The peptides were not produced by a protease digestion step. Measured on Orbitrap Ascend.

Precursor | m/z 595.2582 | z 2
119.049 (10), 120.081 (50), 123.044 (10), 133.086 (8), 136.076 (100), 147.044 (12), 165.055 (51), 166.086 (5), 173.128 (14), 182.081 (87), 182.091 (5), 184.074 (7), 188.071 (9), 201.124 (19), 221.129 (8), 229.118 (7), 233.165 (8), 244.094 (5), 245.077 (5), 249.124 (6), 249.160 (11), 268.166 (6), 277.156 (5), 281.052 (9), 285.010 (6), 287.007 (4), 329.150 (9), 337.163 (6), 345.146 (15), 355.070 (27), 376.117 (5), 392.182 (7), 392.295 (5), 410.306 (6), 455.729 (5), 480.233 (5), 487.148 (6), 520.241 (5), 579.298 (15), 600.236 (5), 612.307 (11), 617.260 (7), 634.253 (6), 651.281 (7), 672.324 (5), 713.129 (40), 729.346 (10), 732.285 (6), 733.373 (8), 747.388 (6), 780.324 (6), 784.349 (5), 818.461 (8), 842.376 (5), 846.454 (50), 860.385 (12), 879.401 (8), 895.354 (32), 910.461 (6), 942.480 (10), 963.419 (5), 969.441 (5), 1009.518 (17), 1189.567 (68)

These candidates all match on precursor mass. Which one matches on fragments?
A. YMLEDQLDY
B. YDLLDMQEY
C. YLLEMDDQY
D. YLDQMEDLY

Answer: D
The counts of b and y ions that match are 2 for A, 3 for B, 2 for C and 7 for D.

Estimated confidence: 99%
Identified fragments: Imm-Y = 136.076, y1 = 182.081, a2 = 249.160, b2 = 277.156, internal MED = 376.117, b3 = 392.182, b4 = 520.241, b5-NH3 = 634.253, b5 = 651.281, b6 = 780.324, b7 = 895.354
Likely interfering peptide: FTCKVPGLYY [z=2] - b2 = 249.124, y2 = 345.146, b5 = 579.298, y5 = 612.307, b7 = 733.373, b8 = 846.454, y8 = 942.480, b9 = 1009.518